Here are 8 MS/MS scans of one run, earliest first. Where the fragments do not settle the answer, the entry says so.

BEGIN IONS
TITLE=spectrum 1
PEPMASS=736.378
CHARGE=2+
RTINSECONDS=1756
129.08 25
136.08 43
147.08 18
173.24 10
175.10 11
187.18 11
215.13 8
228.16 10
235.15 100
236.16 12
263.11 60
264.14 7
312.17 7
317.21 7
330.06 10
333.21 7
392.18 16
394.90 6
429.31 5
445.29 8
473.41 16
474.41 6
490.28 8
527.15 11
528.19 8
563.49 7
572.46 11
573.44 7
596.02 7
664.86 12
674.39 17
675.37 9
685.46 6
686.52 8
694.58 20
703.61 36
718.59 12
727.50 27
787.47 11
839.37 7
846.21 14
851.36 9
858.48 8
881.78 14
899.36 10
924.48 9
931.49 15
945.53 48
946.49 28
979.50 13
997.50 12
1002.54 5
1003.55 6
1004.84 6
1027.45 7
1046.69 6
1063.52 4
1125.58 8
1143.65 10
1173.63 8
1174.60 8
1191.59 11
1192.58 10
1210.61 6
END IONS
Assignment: YVEC[+31.9898]SALTQKGLK (tentative, 40%)
Precursor neutral mass: 1470.741 Da
Peak labels:
129.08 y1-H2O
147.08 y1
235.15 a2
263.11 b2
317.21 y3
392.18 b3
445.29 y4
473.41 y9²⁺
527.15 b4
674.39 y6
675.37 y6 iso1
727.50 precursor-H2O²⁺
787.47 y7
858.48 y8
899.36 b8
945.53 y9
946.49 y9 iso1
1027.45 b9
1063.52 y10-NH3
1191.59 y11-H2O

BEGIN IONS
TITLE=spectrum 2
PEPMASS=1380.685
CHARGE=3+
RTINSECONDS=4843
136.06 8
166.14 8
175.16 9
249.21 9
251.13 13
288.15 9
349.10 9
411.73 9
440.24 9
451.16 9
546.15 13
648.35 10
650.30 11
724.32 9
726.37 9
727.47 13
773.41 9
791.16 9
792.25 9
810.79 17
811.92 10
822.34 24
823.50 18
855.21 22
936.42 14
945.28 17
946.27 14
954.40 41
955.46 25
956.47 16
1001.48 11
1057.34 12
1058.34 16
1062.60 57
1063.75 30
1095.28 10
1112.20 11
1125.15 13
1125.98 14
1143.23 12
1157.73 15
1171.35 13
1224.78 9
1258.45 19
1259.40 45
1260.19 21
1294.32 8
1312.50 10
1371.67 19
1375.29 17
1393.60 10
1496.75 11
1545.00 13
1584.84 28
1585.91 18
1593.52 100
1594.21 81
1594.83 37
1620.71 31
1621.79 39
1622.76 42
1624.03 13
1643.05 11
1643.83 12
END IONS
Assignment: LYTEGYQVPPGATYTAIEAPKGEFGVYLVSDGSSRPYR with an M+1 precursor (tentative, 60%)
Precursor neutral mass: 4139.033 Da (M+1 peak)
Peak labels:
136.06 immonium Y
175.16 y1
249.21 a2
411.73 y7²⁺
546.15 b5-H2O
822.34 y7
855.21 b7
936.42 b8-H2O
954.40 b8
955.46 b8 iso1
1057.34 y19²⁺
1125.98 b21²⁺
1157.73 y21²⁺
1258.45 b12-H2O
1259.40 b12-NH3
1545.00 y29²⁺
1593.52 y30²⁺
1643.05 y31²⁺

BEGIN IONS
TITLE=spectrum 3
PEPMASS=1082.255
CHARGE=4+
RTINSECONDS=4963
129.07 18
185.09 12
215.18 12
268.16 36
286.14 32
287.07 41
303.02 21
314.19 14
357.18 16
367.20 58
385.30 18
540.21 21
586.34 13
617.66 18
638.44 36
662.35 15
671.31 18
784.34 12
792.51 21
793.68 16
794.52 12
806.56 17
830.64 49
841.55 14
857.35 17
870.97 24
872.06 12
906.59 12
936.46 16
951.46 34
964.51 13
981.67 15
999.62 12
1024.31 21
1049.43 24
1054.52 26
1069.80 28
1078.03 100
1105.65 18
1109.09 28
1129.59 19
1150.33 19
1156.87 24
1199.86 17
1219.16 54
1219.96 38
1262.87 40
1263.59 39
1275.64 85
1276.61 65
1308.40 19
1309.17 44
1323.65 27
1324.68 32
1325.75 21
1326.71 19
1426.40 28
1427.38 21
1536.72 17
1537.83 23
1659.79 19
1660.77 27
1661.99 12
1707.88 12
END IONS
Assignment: MTVAHMWFDNQIHEADTTENQSGVSFDKTSATWLALSR with an M+1 precursor (tentative, 40%) / MTVAHMWFDNQIHEADTTENQ(+0.98)SGVSFDKTSATWLALSR (doubtful, 10%) / MTVAHMWFDNQIHEADTTEN(+0.98)QSGVSFDKTSATWLALSR (doubtful, 10%) / MTVAHMWFDN(+0.98)QIHEADTTENQSGVSFDKTSATWLALSR (doubtful, 10%)
Precursor neutral mass: 4324.991 Da (M+1 peak)
Peak labels for the first candidate:
215.18 b2-H2O
314.19 b3-H2O
357.18 y3-H2O
385.30 b4-H2O
540.21 b5
617.66 b10²⁺ or y11²⁺
671.31 b6
806.56 b13²⁺
841.55 y15²⁺
857.35 b7
870.97 b14²⁺
906.59 b15²⁺
951.46 y26³⁺
1069.80 y29³⁺
1105.65 y10
1129.59 b19²⁺
1219.16 y32³⁺
1262.87 y33³⁺
1308.40 y34³⁺
1426.40 y26²⁺
1537.83 b27-H2O²⁺ or y28-H2O²⁺

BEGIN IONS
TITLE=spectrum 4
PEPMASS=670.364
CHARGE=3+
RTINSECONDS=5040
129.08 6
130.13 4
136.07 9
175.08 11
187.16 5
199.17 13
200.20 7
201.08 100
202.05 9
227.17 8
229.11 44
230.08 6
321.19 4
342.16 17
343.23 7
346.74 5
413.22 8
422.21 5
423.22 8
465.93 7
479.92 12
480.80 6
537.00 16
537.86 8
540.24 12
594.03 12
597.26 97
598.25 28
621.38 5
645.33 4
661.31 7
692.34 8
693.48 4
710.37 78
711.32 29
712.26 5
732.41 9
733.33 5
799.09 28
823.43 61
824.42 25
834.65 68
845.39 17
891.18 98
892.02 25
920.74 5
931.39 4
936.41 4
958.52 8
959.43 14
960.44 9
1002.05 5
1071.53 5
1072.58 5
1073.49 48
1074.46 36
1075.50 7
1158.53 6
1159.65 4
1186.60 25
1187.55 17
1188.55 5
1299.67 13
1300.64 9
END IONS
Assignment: N(+0.98)ILAFRDQNILLGTTYR (confident, 98%)
Modified residues: deamidation on N1 | Chemical formula: C90H145N25O27 | Precursor neutral mass: 2008.070 Da
Peak labels:
136.07 immonium Y
175.08 y1
201.08 a2
229.11 b2
321.19 y2-NH3
342.16 b3
413.22 b4
422.21 y3-NH3
537.00 b9²⁺
540.24 y4
594.03 b10²⁺
597.26 y5
598.25 y5 iso1
692.34 y6-H2O
693.48 y6-H2O iso1
710.37 y6
711.32 y6 iso1
799.09 y13²⁺
823.43 y7
824.42 y7 iso1
834.65 y14²⁺
891.18 y15²⁺
936.41 y8
959.43 b8
960.44 b8 iso1
1073.49 b9
1074.46 b9 iso1
1186.60 b10
1187.55 b10 iso1
1299.67 b11
1300.64 b11 iso1

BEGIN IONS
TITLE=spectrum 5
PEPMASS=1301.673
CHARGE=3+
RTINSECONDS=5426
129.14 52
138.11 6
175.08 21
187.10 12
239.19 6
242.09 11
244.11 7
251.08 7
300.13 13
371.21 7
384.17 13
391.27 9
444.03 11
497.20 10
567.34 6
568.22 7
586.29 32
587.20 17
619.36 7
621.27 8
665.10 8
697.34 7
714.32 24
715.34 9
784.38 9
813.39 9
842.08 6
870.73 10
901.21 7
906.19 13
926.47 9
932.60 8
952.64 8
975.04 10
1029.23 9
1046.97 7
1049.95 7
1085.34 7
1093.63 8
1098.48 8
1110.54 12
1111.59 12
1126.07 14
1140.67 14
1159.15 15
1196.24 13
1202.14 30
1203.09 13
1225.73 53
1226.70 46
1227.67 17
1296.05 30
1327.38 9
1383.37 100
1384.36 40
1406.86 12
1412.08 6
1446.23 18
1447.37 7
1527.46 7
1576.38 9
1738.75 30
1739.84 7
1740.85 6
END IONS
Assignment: DAIKPNLMQTLEGTPVFVHAGPFANIAHGNSSIIADR with an M+1 precursor (tentative, 45%) / DAIKPNLMQTLEGTPVFVHAGPFAN(+0.98)IAHGNSSIIADR (doubtful, 35%)
Precursor neutral mass: 3901.997 Da (M+1 peak)
Peak labels for the first candidate:
175.08 y1
187.10 b2
300.13 b3
621.27 b6-H2O
842.08 y16²⁺
870.73 y17²⁺
906.19 y18²⁺
932.60 y9
1046.97 b19²⁺
1110.54 b21²⁺
1140.67 y11
1159.15 b22²⁺ or y33³⁺
1225.73 b11
1226.70 b11 iso1
1446.23 y28²⁺

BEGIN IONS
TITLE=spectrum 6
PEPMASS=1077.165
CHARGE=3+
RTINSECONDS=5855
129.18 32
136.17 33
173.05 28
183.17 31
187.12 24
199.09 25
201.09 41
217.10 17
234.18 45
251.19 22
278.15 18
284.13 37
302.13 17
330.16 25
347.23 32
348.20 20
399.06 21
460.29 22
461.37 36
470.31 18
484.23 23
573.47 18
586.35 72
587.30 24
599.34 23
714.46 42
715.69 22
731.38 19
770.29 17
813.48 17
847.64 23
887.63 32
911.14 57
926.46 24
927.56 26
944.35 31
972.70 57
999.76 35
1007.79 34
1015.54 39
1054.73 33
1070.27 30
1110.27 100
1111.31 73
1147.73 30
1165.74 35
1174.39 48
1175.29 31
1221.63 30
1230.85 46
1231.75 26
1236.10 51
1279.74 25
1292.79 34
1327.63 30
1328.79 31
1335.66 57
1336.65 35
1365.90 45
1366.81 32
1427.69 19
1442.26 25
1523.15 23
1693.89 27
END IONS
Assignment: EAESC[+31.9898]DCLQGFQLTHSLGGGTGSGMGTLLISK (doubtful, 15%) / EAESCDC[+31.9898]LQGFQLTHSLGGGTGSGMGTLLISK (doubtful, 15%) / EAESC[+31.9898]DCLQGFQLTHSLGGGTGSGMGTLLLSK (doubtful, 5%)
Precursor neutral mass: 3228.473 Da
Peak labels for the first candidate:
129.18 y1-H2O
173.05 a2
183.17 b2-H2O
201.09 b2
217.10 y2-NH3
234.18 y2
302.13 a3
330.16 b3
347.23 y3
399.06 b4-H2O
460.29 y4
573.47 y5
731.38 y7
770.29 b7
887.63 y19²⁺
944.35 y20²⁺
1007.79 y21²⁺
1110.27 y23²⁺
1174.39 y24²⁺
1221.63 y13
1230.85 y25²⁺
1335.66 y15
1336.65 y15 iso1
1442.26 b29²⁺

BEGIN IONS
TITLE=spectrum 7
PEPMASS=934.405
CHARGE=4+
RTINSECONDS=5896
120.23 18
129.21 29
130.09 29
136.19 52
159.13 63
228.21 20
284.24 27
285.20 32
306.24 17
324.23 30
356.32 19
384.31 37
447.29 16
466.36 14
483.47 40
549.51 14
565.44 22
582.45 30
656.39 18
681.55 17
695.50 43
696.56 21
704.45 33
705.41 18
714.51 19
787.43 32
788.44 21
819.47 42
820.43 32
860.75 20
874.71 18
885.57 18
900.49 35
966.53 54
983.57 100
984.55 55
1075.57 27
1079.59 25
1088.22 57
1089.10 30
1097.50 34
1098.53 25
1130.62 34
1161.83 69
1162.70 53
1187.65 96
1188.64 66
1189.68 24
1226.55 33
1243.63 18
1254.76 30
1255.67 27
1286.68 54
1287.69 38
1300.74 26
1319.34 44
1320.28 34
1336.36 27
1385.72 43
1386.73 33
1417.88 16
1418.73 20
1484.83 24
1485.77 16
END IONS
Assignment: SVHGFQMLYADCYMNREEFWEMFDGSLYHK with an M+1 precursor (tentative, 55%) / SVHGFQMLYADCYMN[+0.9840]REEFWEMFDGSLYHK (doubtful, 30%)
Precursor neutral mass: 3733.591 Da (M+1 peak)
Peak labels for the first candidate:
120.23 immonium F
129.21 y1-H2O
130.09 y1-NH3
136.19 immonium Y
159.13 immonium W
284.24 y2
306.24 b3-H2O
324.23 b3
447.29 y3
549.51 y9²⁺
656.39 b6
704.45 y6
705.41 y6 iso1
787.43 b7
788.44 b7 iso1
819.47 y7
900.49 b8
966.53 y8
1088.22 b18²⁺
1097.50 y9
1098.53 y9 iso1
1161.83 b19²⁺
1226.55 y10
1254.76 b20²⁺
1300.74 y20²⁺
1319.34 b21²⁺
1336.36 y21²⁺
1417.88 y22²⁺

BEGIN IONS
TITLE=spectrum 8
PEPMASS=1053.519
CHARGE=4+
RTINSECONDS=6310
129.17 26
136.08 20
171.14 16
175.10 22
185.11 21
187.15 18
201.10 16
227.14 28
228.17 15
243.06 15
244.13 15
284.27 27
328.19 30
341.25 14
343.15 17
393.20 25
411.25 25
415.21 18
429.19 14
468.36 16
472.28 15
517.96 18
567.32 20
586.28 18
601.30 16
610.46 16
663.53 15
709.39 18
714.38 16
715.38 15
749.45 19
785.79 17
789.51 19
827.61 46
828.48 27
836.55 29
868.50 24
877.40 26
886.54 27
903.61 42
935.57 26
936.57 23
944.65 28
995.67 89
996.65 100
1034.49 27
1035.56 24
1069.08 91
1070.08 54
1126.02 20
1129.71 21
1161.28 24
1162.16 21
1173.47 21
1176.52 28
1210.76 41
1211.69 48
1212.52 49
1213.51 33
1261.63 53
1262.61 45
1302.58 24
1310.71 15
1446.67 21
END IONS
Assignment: QHAAVLEEGVLNPETTVVAIFPSPMMYAGPTEVQWHCR with an M+3 precursor (fairly confident, 90%)
Precursor neutral mass: 4210.047 Da (M+3 peak)
Peak labels:
136.08 immonium Y
175.10 y1
415.21 y3
468.36 b9²⁺
517.96 b10²⁺
601.30 y4
749.45 b7
789.51 y13²⁺
903.61 y15²⁺
935.57 b9 or b18-H2O²⁺
944.65 b18²⁺
995.67 y17²⁺
1034.49 b10
1069.08 y18²⁺
1126.02 y19²⁺
1161.28 y20²⁺
1210.76 y21²⁺
1212.52 y10
1213.51 y10 iso1
1261.63 b12
1262.61 b12 iso1
1310.71 y23²⁺
1446.67 y12

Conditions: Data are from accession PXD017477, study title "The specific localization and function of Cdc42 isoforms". The sample material stems from Homo sapiens. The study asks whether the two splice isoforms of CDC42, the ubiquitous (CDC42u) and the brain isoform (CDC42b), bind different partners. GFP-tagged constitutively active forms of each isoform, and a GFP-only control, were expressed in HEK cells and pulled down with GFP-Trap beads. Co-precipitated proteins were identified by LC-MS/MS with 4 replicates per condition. GFP-Trap pull-down from transfected HEK cell lysates, on-bead trypsin/LysC digestion, C18 StageTip desalting; nanoLC C18 50 cm, 100 min gradient, Orbitrap Fusion with HCD and ion-trap MS/MS; Sequest HT/Proteome Discoverer search results (.msf). Conditions of this sample: strain: HEK; material: cell lysate; extract: GFP-Trap immunoprecipitation, on-bead trypsin/LysC digest; time: 2 days after transfection. enzyme=trypsin. Tandem mass spectra were obtained on Orbitrap Fusion by means of HCD fragmentation. The fragment scans are low resolution (about ±0.5 m/z).